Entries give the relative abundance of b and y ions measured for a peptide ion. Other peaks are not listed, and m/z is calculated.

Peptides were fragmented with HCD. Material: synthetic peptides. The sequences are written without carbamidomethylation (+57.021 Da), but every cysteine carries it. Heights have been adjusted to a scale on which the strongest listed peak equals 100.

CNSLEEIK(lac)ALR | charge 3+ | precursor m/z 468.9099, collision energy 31
175.119 63 y1
180.124 1 y3++
280.182 36 y4++
288.203 26 y2
336.724 9 y5++
359.240 75 y3
401.245 2 y6++
559.356 100 y4
622.846 1 y10++
672.440 15 y5
801.483 7 y6
1043.609 1 y8

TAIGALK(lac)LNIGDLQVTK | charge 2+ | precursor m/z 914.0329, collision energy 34
147.113 17 y1
173.092 36 b2
248.160 31 y2
286.176 9 b3
343.198 15 b4
347.229 28 y3
414.235 38 b5
475.287 22 y4
527.319 13 b6
588.372 45 y5
703.398 15 y6
727.435 10 b7
760.420 81 y7
873.504 25 y8
987.547 91 y9
1100.631 100 y10
1300.747 77 y11
1413.831 38 y12
1484.868 11 y13
1541.890 30 y14

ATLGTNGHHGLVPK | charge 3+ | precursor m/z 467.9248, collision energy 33
147.113 13 y1
173.092 19 b2
244.166 100 y2
343.234 4 y3
394.232 2 y7++
479.764 5 y9++
513.340 4 y5
530.288 6 y10++
558.799 27 y11++
615.341 11 y12++
650.398 8 y6
844.479 5 y8
958.522 6 y9

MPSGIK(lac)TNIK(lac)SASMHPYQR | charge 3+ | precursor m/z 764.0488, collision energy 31
175.119 40 y1
229.101 30 b2
233.624 2 y3++
303.178 14 y2
316.133 15 b3
350.680 5 y5++
394.205 1 b7++
451.226 3 b8++
459.716 4 y7++
466.241 6 y3
495.235 6 y8++
538.751 3 y9++
563.294 100 y4
607.826 2 b10++
638.809 4 y10++
651.342 2 b11++
686.354 23 b6
695.351 8 y11++
700.353 31 y5
730.377 2 b13++
752.372 12 y12++
787.402 2 b7
802.896 8 y13++
831.393 9 y6
864.426 1 b15++
901.445 17 b8
902.954 19 y14++
912.953 1 b16++
918.425 21 y7
959.496 2 y15++
988.007 13 y16++
989.462 14 y8
1014.529 8 b9
1058.514 4 b18++
1076.494 30 y9
1080.049 4 y18++
1214.645 8 b10
1276.610 17 y10
1372.714 2 b12
1389.694 1 y11
1503.737 1 y12

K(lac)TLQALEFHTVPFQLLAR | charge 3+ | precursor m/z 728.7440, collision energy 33
175.119 16 y1
246.156 3 y2
272.160 32 b4++
302.171 39 b2
359.240 5 y3
415.255 12 b3
428.742 5 b7++
472.324 3 y4
591.343 4 y10++
600.383 7 y5
614.351 9 b5
664.877 4 y11++
729.399 10 y12++
747.451 5 y6
821.459 4 y14++
844.504 100 y7
856.477 4 b7
885.489 10 y15++
913.496 4 b15++
942.031 3 y16++
943.572 26 y8
1044.620 39 y9
1140.605 4 b9
1181.679 19 y10
1328.747 9 y11
1457.790 4 y12

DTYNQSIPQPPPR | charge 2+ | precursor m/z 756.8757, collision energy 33
175.119 27 y1
217.082 5 b2
369.224 7 y3
380.145 3 b3
446.256 53 y8++
466.277 49 y4
691.389 100 y6
709.279 4 b6
804.473 12 y7
891.505 32 y8
1019.563 9 y9
1133.606 12 y10
1296.670 3 y11

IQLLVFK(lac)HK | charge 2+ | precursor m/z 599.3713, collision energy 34
147.113 22 y1
242.150 100 b2
284.172 28 y2
355.234 22 b3
484.288 17 y3
631.356 26 y4
730.425 33 y5
843.509 38 y6
956.593 57 y7

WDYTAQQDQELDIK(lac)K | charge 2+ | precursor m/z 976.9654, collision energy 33
147.113 51 y1
302.114 88 b2
347.229 100 y2
460.313 35 y3
465.177 23 b3
575.340 53 y4
688.424 25 y5
1060.552 26 y8
1188.611 33 y9
1316.669 28 y10
1387.706 29 y11
1488.754 21 y12

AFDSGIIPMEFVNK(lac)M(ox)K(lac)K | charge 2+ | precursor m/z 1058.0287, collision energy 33
147.113 9 y1
219.113 9 b2
334.140 21 b3
347.229 12 y2
421.172 7 b4
478.193 37 b5
494.264 17 y3
591.277 46 b6
694.380 17 y4
706.352 3 y10++
808.423 26 y5
907.492 10 y6
1054.560 13 y7
1183.603 9 y8
1314.643 6 y9
1411.696 100 y10
1524.780 12 y11

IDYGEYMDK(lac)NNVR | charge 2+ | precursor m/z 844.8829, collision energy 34
175.119 34 y1
229.118 40 b2
274.187 11 y2
388.230 10 y3
392.182 5 b3
409.212 3 y6++
449.203 4 b4
474.732 3 y7++
502.273 25 y4
578.246 4 b5
702.389 65 y5
741.309 2 b6
817.416 74 y6
948.457 88 y7
1111.520 100 y8
1240.563 30 y9
1297.584 71 y10
1460.647 26 y11
1575.674 17 y12

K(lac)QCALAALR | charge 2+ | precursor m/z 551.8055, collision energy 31
175.119 65 y1
288.203 13 y2
329.182 100 b2
359.240 36 y3
387.718 2 y7++
430.277 44 y4
543.361 51 y5
614.398 61 y6
815.408 12 b7

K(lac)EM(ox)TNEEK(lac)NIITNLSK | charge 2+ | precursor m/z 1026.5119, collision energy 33
147.113 25 y1
234.145 42 y2
330.166 88 b2
347.229 25 y3
461.272 31 y4
477.201 25 b3
562.320 100 y5
675.404 62 y6
692.292 9 b5
788.488 20 y7
902.531 33 y8
950.377 10 b7
1102.647 26 y9
1231.689 21 y10
1360.732 12 y11
1474.775 13 y12

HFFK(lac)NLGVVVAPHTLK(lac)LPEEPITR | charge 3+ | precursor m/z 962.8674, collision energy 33
175.119 44 y1
285.135 62 b2
389.251 7 y3
430.227 9 b6++
432.203 10 b3
486.303 36 y4
615.346 17 y5
632.319 10 b4
746.362 12 b5
801.946 9 y13++
810.438 14 b14++
841.441 100 y7
859.446 12 b6
916.468 28 b7
954.525 39 y8
1015.536 36 b8
1114.604 14 b9
1154.642 48 y9
1213.673 11 b10
1267.726 30 y10
1284.710 21 b11
1368.773 32 y11
1505.832 9 y12
1602.885 48 y13
1673.922 12 y14
1772.990 10 y15